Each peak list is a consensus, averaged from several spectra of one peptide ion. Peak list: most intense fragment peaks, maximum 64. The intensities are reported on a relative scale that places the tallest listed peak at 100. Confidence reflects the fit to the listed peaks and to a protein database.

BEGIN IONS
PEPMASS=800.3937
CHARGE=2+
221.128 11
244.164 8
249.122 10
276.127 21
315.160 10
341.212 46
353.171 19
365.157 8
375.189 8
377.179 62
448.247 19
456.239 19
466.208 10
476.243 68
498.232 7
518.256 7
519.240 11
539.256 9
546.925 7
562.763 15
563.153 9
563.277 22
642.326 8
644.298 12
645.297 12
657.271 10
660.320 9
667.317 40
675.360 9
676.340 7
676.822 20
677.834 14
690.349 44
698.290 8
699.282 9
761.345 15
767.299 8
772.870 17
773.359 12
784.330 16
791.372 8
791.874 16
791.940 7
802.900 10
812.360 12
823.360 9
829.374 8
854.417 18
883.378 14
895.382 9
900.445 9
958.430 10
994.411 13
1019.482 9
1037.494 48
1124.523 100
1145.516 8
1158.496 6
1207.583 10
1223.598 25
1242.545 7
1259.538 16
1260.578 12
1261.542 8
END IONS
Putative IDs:
1. TFQVSPSYPHDPPK: 99%
Modifications: none
Matched intensity: 62%
Backbone bonds with an ion: 9 of 13
Peaks accounted for:
y10: 1124.52
b4: 476.24
b3: 377.18
y9: 1037.49
y3: 341.21
y6: 690.35
y12-H2O^2: 667.32
y11: 1223.60
b5: 563.28
int FQ: 276.13
a4: 448.25
y4: 456.24
b11: 1259.54
precursor-NH3^2: 791.87
y10^2: 562.76
a2: 221.13
y9^2: 519.24
b2: 249.12
int QVS: 315.16
y9-H2O: 1019.48
b6: 660.32
precursor-H2O^2: 791.37
y2: 244.16
b6-H2O: 642.33
y12^2: 676.34
b11-NH3: 1242.55

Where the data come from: Taxonomy: Zea mays. Fragmentation type: CID.